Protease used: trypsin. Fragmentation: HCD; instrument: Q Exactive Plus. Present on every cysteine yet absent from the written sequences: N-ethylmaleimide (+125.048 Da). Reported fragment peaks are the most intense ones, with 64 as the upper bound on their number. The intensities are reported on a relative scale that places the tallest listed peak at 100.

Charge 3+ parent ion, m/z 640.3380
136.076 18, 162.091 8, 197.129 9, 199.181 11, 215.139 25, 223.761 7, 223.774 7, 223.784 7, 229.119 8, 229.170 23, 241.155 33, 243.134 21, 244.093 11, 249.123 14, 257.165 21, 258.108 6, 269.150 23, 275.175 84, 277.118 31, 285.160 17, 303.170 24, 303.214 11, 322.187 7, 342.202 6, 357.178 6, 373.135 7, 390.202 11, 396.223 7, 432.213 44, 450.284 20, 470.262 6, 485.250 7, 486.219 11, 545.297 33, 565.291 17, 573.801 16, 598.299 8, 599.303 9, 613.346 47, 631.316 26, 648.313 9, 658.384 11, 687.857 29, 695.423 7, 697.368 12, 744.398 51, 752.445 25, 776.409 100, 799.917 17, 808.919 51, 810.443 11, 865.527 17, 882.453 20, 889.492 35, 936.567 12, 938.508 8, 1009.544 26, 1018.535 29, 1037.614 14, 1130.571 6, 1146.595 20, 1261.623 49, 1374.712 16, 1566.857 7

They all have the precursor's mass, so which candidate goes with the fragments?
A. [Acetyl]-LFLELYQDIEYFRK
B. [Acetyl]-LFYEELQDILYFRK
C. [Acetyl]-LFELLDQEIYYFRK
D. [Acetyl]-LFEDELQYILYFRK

Choice C, [Acetyl]-LFELLDQEIYYFRK. The b and y ion matches total 12 for A, 6 for B, 19 for C and 8 for D.

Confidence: fairly high
Assignments: 136.08: imm Y; 215.14: EL-CO internal; 229.12: LD internal; 243.13: EL internal; 244.09: DQ internal; 249.12: FE-CO internal; 258.11: QE internal; 275.18: a2; 277.12: FE internal; 285.16: b2-H2O; 303.17: b2; 303.21: y2; 342.20: LLD internal; 357.18: LDQ internal; 373.14: DQE internal; 390.20: FEL internal; 432.21: b3; 450.28: y3; 470.26: LLDQ internal; 486.22: LDQE internal; 545.30: b4; 565.29: y8-NH3++; 573.80: y8++; 613.35: y4; 631.32: y9++; 658.38: b5; 687.86: y10++; 744.40: y11++; 776.41: y5; 799.92: y12-H2O++; 808.92: y12++; 882.45: y13++; 889.49: y6; 1018.54: y7; 1146.60: y8; 1261.62: y9; 1374.71: y10